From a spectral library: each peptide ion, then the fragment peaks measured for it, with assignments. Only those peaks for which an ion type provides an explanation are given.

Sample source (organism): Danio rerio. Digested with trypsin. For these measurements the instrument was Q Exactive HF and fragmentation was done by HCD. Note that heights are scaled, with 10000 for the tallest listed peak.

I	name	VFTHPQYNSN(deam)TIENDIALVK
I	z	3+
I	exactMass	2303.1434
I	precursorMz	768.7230
# ProductMz,RA,label
110.072,1443,immonium H
120.081,1713,immonium F
129.103,723,y1-H2O
130.087,918,y1-NH3
136.076,1208,immonium Y
147.113,1891,y1
187.145,1011,int. TI-CO
215.140,1266,int. TI
219.150,1926,a2
226.119,641,int. PQ
243.134,1161,int. IE
246.181,1763,y2
247.145,948,b2
304.115,617,int. SN(deam)T
359.266,1348,y3
414.196,676,int. NDIA
430.303,2369,y4
457.256,771,a4
472.207,590,int. IEND
485.251,1971,b4
494.239,613,b8²⁺
503.224,505,int. PQYN
507.797,671,y9²⁺
537.756,699,b9²⁺
543.385,1532,y5
636.790,720,b11-H2O²⁺
637.285,769,b11-NH3²⁺
645.792,684,b11²⁺
658.417,1332,y6
710.364,1858,b6
772.458,5190,y7
873.427,2198,b7
883.495,1284,y8-H2O
884.477,629,y8-NH3
901.501,10000,y8
987.469,2852,b8
1014.587,5630,y9
1056.493,1105,b9-H2O
1074.500,2200,b9
1115.636,966,y10
1189.526,1111,b10
1272.562,2803,b11-H2O
1290.576,2554,b11
1317.683,645,y12
END
Estimated confidence: 0.99